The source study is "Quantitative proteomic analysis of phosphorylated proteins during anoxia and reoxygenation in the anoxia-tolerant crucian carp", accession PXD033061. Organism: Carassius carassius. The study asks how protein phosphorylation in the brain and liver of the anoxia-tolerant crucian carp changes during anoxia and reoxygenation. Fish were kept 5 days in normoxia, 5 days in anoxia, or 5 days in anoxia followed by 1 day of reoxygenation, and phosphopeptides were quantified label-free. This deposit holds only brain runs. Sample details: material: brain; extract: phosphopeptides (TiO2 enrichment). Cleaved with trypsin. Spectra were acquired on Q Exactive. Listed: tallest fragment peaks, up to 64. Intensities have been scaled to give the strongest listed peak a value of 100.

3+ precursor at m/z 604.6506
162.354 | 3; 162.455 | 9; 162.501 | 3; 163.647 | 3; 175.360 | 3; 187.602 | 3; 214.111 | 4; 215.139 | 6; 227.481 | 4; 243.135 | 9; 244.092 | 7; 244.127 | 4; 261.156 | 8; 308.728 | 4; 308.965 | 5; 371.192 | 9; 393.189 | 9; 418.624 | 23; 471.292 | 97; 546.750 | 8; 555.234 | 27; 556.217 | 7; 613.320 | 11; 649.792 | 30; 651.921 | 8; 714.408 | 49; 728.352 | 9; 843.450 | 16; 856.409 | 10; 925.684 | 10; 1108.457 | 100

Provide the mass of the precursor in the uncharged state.
The neutral mass is 1810.930 Da, from (m/z − 1.00728) × 3.

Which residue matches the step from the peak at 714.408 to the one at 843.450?
Gap: 129.042 | Match: glutamate (E) | Residue mass: 129.043

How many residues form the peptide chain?
The peptide is 16 residues long.

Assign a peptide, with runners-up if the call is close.
LEQEIDQLESGVPLNK
Estimated confidence: 0.99

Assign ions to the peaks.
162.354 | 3 unassigned; 162.455 | 9 unassigned; 162.501 | 3 unassigned; 163.647 | 3 unassigned; 175.360 | 3 unassigned; 187.602 | 3 unassigned; 214.111 | 4 unassigned; 215.139 | 6 a2; 227.481 | 4 unassigned; 243.135 | 9 b2; 244.092 | 7 DQ internal; 244.127 | 4 y2-NH3; 261.156 | 8 y2; 308.728 | 4 unassigned; 308.965 | 5 unassigned; 371.192 | 9 b3; 393.189 | 9 unassigned; 418.624 | 23 unassigned; 471.292 | 97 y4; 546.750 | 8 unassigned; 555.234 | 27 unassigned; 556.217 | 7 unassigned; 613.320 | 11 b5; 649.792 | 30 unassigned; 651.921 | 8 unassigned; 714.408 | 49 y7; 728.352 | 9 b6; 843.450 | 16 y8; 856.409 | 10 b7; 925.684 | 10 unassigned; 1108.457 | 100 unassigned

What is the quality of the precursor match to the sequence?
The expected m/z is 604.6510, making the error -0.7 ppm.

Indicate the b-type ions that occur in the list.
b2, b3, b5, b6 and b7.